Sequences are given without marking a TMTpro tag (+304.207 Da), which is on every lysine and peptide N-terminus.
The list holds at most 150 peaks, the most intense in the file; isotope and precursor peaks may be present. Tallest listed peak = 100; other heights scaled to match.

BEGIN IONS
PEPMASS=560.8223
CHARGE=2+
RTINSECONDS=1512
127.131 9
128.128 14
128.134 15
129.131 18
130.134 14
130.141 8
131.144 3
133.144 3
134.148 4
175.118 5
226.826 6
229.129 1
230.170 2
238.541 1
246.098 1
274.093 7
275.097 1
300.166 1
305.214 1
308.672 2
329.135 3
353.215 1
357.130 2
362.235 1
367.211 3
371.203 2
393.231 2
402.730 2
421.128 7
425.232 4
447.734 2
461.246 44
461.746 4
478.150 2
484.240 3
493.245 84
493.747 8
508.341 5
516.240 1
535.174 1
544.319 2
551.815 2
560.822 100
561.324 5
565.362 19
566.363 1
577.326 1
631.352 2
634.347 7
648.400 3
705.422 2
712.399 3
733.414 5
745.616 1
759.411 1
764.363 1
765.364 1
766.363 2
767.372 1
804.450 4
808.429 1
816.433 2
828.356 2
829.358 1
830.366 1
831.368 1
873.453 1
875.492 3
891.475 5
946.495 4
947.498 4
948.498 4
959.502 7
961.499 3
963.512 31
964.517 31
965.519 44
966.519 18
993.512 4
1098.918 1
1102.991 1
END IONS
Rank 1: GQSGVAAAR
Conf.: 90%
Close rivals: none
Calculated mass: 1119.6321 Da | Backbone bonds with an ion: 8 of 8 | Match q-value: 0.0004 | Protein match: Uncharacterized protein (Bd3062, Q6MIT6) | Position in protein: 207-215 | Organism: Bdellovibrio bacteriovorus | Precursor neutral mass: 1119.630 Da
Matched peaks: [(127.131, "reporter ion"), (128.128, "reporter ion"), (128.134, "reporter ion"), (129.131, "reporter ion"), (130.134, "reporter ion"), (130.141, "reporter ion"), (131.144, "reporter ion"), (133.144, "reporter ion"), (134.148, "reporter ion"), (175.118, "y1"), (229.129, "y2-17"), (300.166, "y3-17"), (305.214, "intact tag"), (362.235, "b1"), (371.203, "y4-17"), (544.319, "y6"), (551.815, "precursor-18^2"), (560.822, "precursor^2"), (561.324, "precursor^2 iso1"), (577.326, "b3"), (631.352, "y7"), (634.347, "b4"), (705.422, "a5"), (733.414, "b5"), (759.411, "y8"), (804.450, "b6"), (875.492, "b7")]

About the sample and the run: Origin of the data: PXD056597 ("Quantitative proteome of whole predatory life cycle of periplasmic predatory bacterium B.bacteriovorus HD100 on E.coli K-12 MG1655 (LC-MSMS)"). organism=Bdellovibrio bacteriovorus HD100. Conditions of this sample: strain: HD100 and K-12 MG1655; material: cell pellet; genotype: wild type; medium: Ca/HEPES buffer. Enzyme: trypsin. Acquisition was done on Orbitrap Fusion Lumos.